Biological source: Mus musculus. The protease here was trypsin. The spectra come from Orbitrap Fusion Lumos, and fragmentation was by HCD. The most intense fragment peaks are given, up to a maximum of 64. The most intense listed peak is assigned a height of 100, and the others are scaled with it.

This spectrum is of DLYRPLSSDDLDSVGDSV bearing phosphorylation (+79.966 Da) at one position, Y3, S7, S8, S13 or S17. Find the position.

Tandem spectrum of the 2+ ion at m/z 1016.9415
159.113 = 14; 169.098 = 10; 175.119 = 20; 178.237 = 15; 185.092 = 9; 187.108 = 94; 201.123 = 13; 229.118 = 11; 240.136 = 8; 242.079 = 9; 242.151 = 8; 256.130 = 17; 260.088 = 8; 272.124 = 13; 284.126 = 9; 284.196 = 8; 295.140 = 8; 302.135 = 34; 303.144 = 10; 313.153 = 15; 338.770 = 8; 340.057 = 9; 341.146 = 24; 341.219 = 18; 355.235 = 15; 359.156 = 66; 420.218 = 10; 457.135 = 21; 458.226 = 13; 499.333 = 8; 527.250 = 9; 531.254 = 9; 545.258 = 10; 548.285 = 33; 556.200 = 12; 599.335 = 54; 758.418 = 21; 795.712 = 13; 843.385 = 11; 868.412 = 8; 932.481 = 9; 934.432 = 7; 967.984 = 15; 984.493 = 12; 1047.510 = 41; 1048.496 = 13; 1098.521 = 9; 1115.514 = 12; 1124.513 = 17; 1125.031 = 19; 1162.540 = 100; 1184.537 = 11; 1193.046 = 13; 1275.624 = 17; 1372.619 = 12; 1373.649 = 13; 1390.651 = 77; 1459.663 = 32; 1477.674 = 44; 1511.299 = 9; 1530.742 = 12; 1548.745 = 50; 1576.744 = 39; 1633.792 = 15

y4 at 457.135, b13 at 1477.674 and b14 at 1576.744: consistent with S17, not with S13. With the modification on S17 there is a fit to b10 at 1162.540, b12 at 1390.651 and b13 at 1477.674; with it on S8 there is not. There is a fit between b10 at 1162.540, b12 at 1390.651 and b13 at 1477.674 and S17, and none between b10 at 1162.540, b12 at 1390.651 and b13 at 1477.674 and S7. Modification site S17, peptide DLYRPLSSDDLDSVGDS(ph)V.

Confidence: 99%
Explained peaks: 457.135 [y4] | 556.200 [y5] | 229.118 [b2] | 548.285 [b4] | 758.418 [b6] | 932.481 [b8] | 1047.510 [b9] | 1162.540 [b10] | 1275.624 [b11] | 1390.651 [b12] | 1477.674 [b13] | 1576.744 [b14] | 1633.792 [b15] | 187.108 [y2-H3PO4] | 302.135 [y3-H3PO4] | 359.156 [y4-H3PO4] | 458.226 [y5-H3PO4] | 545.258 [y6-H3PO4] | 531.254 [b4-NH3] | 1372.619 [b12-H2O] | 1459.663 [b13-H2O] | 201.123 [a2] | 1548.745 [a14] | 272.124 [int. VGD]